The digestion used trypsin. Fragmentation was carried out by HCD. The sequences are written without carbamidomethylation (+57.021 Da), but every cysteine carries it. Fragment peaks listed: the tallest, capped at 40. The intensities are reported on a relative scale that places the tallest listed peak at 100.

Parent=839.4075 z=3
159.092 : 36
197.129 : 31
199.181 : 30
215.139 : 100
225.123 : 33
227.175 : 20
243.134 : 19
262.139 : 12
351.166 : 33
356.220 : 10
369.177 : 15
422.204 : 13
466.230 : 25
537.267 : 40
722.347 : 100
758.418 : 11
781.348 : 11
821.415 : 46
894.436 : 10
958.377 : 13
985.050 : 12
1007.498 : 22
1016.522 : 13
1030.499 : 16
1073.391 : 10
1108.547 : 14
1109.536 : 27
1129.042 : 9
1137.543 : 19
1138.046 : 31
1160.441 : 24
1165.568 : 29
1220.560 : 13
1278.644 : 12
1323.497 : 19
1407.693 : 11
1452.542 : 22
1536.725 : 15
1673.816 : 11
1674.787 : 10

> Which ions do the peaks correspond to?
262.139 is y2 +DK | 466.230 is y4 +GF | 537.267 is y5 +A | 722.347 is y7 +GQ | 821.415 is y8 +V | 1007.498 is y9 +W | 1108.547 is y10 +T | 1165.568 is y11 +G | 1278.644 is y12 +L | 1407.693 is y13 +E | 1536.725 is y14 +E | 1137.543 is y22^2 | 243.134 is b2 +EL | 1109.536 is b11 | 1129.042 is y22-NH3^2 | 225.123 is b2-H2O | 369.177 is b4-H2O | 1220.560 is b12-H2O | 215.139 is a2 | 159.092 is immonium W | 1138.046 is y22^2 13C

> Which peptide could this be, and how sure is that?
ELGSASANLHEELGTWVGQAGFDK (confidence 99%)

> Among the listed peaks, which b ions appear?
b2 and b11.